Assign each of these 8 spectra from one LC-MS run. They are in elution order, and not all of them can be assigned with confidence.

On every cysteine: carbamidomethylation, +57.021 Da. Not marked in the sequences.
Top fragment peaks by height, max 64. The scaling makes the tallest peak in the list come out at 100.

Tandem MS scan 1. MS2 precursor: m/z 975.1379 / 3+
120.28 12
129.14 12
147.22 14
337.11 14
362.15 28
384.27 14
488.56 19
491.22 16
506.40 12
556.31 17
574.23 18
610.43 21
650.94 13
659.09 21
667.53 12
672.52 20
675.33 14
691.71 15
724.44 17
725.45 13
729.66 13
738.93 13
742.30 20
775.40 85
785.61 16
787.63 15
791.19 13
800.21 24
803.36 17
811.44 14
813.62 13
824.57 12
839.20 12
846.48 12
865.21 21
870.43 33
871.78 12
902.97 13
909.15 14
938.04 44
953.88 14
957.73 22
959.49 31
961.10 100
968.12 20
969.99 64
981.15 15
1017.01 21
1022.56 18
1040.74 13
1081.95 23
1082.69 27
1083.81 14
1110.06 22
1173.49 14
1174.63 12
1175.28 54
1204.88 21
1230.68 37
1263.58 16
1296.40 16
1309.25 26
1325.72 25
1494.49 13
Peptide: unknown

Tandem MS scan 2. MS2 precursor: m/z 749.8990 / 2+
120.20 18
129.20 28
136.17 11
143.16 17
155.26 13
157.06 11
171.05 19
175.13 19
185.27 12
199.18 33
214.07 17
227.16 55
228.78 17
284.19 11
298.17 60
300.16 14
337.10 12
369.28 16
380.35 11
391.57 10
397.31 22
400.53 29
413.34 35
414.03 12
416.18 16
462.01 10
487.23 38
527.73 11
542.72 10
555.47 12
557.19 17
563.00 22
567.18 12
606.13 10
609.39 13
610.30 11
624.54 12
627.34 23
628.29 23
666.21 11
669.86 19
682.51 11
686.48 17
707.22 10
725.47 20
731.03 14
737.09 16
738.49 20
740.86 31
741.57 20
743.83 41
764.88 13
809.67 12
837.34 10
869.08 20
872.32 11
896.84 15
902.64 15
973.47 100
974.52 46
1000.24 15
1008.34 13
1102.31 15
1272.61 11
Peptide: ILAVEPQPDVFDR
Estimated confidence: 75%
Fragment annotation:
- Imm-F, 120.20
- y1-H2O, 157.06
- y1, 175.13
- a2, 199.18
- b2, 227.16
- b3, 298.17
- a4, 369.28
- b4, 397.31
- y8++, 487.23
- parent-H2O++, 740.86
- y8, 973.47
- y8 iso1, 974.52
- y11, 1272.61

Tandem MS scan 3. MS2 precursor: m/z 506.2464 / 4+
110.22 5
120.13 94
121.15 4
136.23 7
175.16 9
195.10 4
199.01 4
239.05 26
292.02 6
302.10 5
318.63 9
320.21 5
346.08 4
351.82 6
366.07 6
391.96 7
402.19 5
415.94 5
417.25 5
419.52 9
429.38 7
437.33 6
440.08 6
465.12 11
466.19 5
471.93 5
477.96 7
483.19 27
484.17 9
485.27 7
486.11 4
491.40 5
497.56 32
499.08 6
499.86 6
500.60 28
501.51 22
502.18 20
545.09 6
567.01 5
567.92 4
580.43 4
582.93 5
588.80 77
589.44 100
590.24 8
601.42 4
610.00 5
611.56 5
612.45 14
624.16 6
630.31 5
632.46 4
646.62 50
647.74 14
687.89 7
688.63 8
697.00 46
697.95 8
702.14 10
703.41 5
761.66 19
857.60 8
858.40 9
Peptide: HTPFFTN[Deamidated]YRPQFYFR
Estimated confidence: 75%
Lower-ranked matches: HTPFFTNYRPQ[Deamidated]FYFR [25%]
Fragment annotation (best match):
- Imm-F, 120.13
- y1, 175.16
- b2, 239.05
- y10+++ or b4-H2O, 465.12
- b4, 483.19
- b4 iso1, 484.17
- y8++, 588.80
- b5, 630.31
- y9++, 646.62
- y10++, 697.00
- y11-H2O++, 761.66

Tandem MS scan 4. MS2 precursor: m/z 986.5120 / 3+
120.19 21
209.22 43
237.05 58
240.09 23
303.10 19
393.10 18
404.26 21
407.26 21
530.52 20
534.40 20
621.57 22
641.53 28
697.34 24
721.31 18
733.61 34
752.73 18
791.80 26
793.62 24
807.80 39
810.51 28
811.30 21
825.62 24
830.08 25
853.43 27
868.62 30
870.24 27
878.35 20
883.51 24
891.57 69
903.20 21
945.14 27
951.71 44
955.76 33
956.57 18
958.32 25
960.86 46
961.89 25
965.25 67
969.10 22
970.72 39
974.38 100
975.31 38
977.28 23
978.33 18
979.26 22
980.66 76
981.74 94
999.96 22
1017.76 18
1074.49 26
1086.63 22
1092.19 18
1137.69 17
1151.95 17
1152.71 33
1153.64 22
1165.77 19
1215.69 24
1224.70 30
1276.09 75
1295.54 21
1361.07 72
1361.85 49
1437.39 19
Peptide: HVGLSEVSVEDIEAAQKFFPVASVQNR at M+1
Estimated confidence: 35%
Fragment annotation:
- Imm-F, 120.19
- a2 or y3++, 209.22
- b2, 237.05
- b4, 407.26
- b14++, 733.61
- y8-NH3, 853.43
- y8, 870.24
- y16++, 903.20
- y17++, 960.86
- b18++, 970.72
- y19++, 1074.49
- b11, 1152.71
- b11 iso1, 1153.64
- y23++, 1276.09
- y25++, 1361.07

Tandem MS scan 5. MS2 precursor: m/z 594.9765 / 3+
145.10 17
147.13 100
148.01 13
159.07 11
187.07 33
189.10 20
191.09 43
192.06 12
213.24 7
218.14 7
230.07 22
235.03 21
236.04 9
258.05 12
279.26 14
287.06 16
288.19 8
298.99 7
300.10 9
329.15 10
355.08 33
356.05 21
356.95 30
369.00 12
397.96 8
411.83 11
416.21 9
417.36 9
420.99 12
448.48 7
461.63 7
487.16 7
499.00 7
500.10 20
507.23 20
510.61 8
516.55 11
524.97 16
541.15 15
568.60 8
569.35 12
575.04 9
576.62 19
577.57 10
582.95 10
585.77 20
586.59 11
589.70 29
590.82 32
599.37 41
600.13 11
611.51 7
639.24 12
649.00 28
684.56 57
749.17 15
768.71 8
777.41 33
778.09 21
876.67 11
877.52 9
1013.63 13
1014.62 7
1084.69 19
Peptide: [Carbamyl]-GEGEAVLAHFQALAQAK
Estimated confidence: 80%
Fragment annotation:
- y1, 147.13
- y2, 218.14
- b2, 230.07
- b3, 287.06
- y3-NH3, 329.15
- b4, 416.21
- b5, 487.16
- y9++, 507.23
- b11-H2O++, 582.95
- y11++, 599.37
- y12++, 649.00
- y13++, 684.56
- y14++, 749.17
- y15++, 777.41
- y9, 1013.63
- y9 iso1, 1014.62
- y10, 1084.69

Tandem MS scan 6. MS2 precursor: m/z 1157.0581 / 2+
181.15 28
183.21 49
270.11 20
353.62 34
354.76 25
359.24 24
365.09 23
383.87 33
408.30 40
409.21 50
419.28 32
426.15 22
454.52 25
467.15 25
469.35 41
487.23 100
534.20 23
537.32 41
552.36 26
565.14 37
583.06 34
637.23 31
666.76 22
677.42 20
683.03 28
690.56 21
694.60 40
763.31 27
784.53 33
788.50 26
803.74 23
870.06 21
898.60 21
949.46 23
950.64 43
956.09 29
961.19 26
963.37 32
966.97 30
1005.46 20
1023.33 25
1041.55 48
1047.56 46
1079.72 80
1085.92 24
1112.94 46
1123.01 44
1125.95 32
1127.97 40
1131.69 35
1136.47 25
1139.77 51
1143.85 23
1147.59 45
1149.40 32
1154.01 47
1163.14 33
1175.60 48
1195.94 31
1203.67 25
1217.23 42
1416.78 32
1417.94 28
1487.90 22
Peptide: EGGPIEEIAPGDVVWFEPNEK at M+1
Estimated confidence: 80%
Fragment annotation:
- a5, 426.15
- y4, 487.23
- b6-H2O, 565.14
- b6, 583.06
- y6, 763.31
- y7, 949.46
- y12, 1416.78
- y12 iso1, 1417.94
- y13, 1487.90

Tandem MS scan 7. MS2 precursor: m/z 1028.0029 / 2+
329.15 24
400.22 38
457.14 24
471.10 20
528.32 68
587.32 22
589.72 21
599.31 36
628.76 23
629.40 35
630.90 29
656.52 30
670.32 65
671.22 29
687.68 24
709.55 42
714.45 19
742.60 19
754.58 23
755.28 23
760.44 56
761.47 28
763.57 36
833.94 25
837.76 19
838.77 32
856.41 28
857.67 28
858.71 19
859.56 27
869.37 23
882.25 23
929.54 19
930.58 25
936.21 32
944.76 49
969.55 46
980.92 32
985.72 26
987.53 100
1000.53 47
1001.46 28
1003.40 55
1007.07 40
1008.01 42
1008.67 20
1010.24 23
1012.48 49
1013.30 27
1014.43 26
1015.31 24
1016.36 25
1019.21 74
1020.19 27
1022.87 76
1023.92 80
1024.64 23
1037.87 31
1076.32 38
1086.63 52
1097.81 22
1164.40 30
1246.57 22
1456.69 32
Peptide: [Carbamyl]-VQEAGAADAIVGAVMGGENPR
Estimated confidence: 90%
Fragment annotation:
- b3, 400.22
- b5, 528.32
- b6, 599.31
- y6, 629.40
- b7, 670.32
- b7 iso1, 671.22
- y7, 760.44
- y7 iso1, 761.47
- b9, 856.41
- y8, 859.56
- y9, 930.58
- b10, 969.55
- y10, 987.53
- parent-H2O++, 1019.21
- y11, 1086.63
- y15, 1456.69

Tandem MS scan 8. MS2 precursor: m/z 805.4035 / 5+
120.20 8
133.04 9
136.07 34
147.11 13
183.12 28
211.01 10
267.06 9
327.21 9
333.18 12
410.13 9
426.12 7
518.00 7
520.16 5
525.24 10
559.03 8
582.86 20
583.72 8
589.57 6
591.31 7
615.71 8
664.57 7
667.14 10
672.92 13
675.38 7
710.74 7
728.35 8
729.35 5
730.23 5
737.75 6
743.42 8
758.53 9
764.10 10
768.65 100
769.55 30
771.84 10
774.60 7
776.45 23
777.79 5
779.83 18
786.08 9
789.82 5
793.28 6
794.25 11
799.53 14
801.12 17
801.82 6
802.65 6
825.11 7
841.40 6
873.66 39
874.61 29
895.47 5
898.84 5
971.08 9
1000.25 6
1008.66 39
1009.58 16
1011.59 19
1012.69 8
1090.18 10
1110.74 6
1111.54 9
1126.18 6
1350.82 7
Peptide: FFDWAYKN[Deamidated]GDKLATELDYVPLPDNVVGLIHEEWK
Estimated confidence: 75%
Fragment annotation:
- Imm-Y, 136.07
- y1, 147.11
- a2, 267.06
- y2, 333.18
- b3, 410.13
- y4, 591.31
- b5, 667.14
- b17+++, 672.92
- y5, 728.35
- y13++, 768.65
- b13++, 779.83
- y14++, 825.11
- y6, 841.40
- y15++, 873.66
- b17++, 1008.66
- y8, 1011.59
- y8 iso1, 1012.69
- b18++, 1090.18
- y9, 1110.74
- b23++, 1350.82

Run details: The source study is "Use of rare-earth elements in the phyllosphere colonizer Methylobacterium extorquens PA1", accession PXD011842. The sample was obtained from Methylorubrum extorquens PA1. Experimental condition: strain: PA1; material: bacterial cells; setting: in planta (Arabidopsis thaliana phyllosphere). The protease here was trypsin. Fragmentation: HCD; instrument: Orbitrap Fusion. Low-resolution MS/MS; allow 0.5 m/z on fragment masses.